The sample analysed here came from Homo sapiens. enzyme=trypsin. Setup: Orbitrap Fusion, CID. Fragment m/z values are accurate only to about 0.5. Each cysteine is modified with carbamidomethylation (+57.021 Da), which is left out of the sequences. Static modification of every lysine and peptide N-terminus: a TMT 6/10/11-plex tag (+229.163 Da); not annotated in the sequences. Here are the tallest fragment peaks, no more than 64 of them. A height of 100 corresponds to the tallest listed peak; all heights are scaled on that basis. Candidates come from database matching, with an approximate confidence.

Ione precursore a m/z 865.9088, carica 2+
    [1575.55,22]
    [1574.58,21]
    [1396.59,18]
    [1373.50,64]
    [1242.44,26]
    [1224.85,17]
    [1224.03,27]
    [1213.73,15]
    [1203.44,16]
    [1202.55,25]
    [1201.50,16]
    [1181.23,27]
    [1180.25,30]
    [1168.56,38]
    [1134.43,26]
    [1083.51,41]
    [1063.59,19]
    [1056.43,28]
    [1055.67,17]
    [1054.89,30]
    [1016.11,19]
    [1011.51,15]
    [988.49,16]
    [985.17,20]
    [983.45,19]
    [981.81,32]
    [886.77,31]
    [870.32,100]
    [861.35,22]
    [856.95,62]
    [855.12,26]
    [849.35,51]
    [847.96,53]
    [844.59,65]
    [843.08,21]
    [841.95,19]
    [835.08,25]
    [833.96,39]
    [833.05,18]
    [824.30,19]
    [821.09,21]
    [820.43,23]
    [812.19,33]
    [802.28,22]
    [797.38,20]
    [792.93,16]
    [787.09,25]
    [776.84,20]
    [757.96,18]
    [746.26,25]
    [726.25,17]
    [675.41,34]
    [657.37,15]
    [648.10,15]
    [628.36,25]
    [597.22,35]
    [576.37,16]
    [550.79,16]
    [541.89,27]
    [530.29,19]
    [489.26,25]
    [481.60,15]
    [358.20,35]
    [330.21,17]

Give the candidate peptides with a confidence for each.
QMSVADSGEYVCR (0.99)

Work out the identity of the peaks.
597.22 y4, 726.25 y5, 870.32 y7, 1056.43 y9, 1242.44 y11, 1373.50 y12, 358.20 b1, 489.26 b2, 576.37 b3, 675.41 b4, 746.26 b5, 861.35 b6, 1134.43 b9, 1396.59 b11, 657.37 b4-H2O, 988.49 b8-NH3, 330.21 a1, 856.95 precursor-H2O++

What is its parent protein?
Basement membrane-specific heparan sulfate proteoglycan core protein (HSPG2, P98160), residues 2685 to 2697.

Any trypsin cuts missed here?
No, none.

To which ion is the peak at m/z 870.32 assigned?
At m/z 870.32: y7, corresponding to the last 7 residues (SGEYVCR), charge 1+.